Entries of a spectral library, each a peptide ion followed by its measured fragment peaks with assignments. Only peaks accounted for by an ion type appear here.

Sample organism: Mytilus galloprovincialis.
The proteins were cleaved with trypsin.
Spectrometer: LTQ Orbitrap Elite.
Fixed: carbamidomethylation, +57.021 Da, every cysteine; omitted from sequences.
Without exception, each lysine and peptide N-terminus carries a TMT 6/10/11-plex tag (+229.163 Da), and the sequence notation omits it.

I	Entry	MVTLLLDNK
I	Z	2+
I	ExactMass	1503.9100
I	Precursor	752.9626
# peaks
230.171 ... 100 <whole tag>
333.217 ... 14 <a1>
361.211 ... 41 <b1>
376.277 ... 15 <y1>
432.286 ... 8 <a2>
460.281 ... 24 <b2>
473.294 ... 5 <y2-NH3>
490.321 ... 28 <y2>
533.333 ... 4 <a3>
543.318 ... 6 <b3-H2O>
561.330 ... 32 <b3>
605.345 ... 17 <y3>
646.418 ... 7 <a4>
674.413 ... 38 <b4>
718.433 ... 23 <y4>
787.495 ... 29 <b5>
831.518 ... 15 <y5>
900.580 ... 6 <b6>
944.600 ... 24 <y6>
1015.608 ... 26 <b7>
1045.643 ... 20 <y7>
1144.711 ... 9 <y8>
Certainty: firm, 99%

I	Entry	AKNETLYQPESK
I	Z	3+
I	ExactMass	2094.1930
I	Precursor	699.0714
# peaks
101.070 ... 3 <Imm-Q>
136.076 ... 10 <Imm-Y>
199.107 ... 3 <internal-PE-CO>
227.102 ... 2 <internal-PE>
230.170 ... 24 <whole tag>
273.211 ... 2 <a1>
301.206 ... 3 <b1>
376.274 ... 6 <y1>
463.306 ... 16 <y2>
574.338 ... 4 <y3-H2O>
592.349 ... 21 <y3>
689.402 ... 100 <y4>
772.508 ... 3 <b3>
800.434 ... 12 <y5-NH3>
817.461 ... 14 <y5>
901.550 ... 11 <b4>
974.598 ... 5 <a5>
980.520 ... 12 <y6>
1002.595 ... 19 <b5>
1087.684 ... 12 <a6>
1093.601 ... 4 <y7>
1115.681 ... 13 <b6>
1250.740 ... 6 <a7>
1278.748 ... 7 <b7>
1406.798 ... 4 <b8>
Certainty: firm, 99%